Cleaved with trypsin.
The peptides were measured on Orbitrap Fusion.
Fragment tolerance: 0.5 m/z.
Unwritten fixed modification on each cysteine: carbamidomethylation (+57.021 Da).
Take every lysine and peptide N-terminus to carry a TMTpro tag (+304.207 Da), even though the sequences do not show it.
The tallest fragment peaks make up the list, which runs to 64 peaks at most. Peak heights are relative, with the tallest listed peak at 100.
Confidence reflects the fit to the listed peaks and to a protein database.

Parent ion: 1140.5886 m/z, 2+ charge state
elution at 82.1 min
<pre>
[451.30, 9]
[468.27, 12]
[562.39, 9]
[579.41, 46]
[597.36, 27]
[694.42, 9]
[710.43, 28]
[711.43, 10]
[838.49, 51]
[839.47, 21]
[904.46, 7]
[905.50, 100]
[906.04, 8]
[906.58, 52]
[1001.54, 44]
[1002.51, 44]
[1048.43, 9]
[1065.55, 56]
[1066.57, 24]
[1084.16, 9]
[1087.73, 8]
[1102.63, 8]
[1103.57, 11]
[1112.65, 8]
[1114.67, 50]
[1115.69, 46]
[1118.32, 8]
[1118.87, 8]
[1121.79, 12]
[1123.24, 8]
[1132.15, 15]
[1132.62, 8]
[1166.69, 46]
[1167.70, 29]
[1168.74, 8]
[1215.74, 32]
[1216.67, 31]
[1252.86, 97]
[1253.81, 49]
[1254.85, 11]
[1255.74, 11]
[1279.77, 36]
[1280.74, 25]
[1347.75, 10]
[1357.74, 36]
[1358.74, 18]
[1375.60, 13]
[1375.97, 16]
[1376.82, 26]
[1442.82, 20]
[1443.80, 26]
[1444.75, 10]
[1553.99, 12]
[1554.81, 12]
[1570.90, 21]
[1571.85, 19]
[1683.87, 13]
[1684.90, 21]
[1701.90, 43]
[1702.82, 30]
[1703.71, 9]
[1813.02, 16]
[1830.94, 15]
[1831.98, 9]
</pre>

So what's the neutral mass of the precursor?
In daltons, 2279.163, from (m/z − 1.00728) × 2.

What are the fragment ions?
451.30 y1 +K
579.41 y2 +Q
694.42 y3 +D
905.50 y5 +PN
1065.55 y6 +C
1166.69 y7 +T
1279.77 y8 +L
1442.82 y9 +Y
1570.90 y10 +Q
1813.02 y12 +EI
468.27 b1 +Y
597.36 b2 +E
710.43 b3 +I
838.49 b4 +Q
1001.54 b5 +Y
1114.67 b6 +L
1215.74 b7 +T
1375.60 b8 +C
1701.90 b11 +PND
562.39 y2-NH3
1357.74 b8-H2O
1684.90 b11-NH3
1347.75 a8
1683.87 y11 or b11-H2O
711.43 b3 isotope
839.47 b4 isotope
1066.57 y6 isotope
1167.70 y7 isotope
1216.67 b7 isotope
1280.74 y8 isotope
1571.85 y10 isotope
1702.82 b11 isotope

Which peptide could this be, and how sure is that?
YEIQYLTCPNDQK - high, 99%

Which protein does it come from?
Beta-defensin (DEFB116, F7CK84), residues 54 to 66.

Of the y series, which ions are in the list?
y1, y2, y3, y5, y6, y7, y8, y9, y10 and y12.

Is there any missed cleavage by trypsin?
No missed cleavages.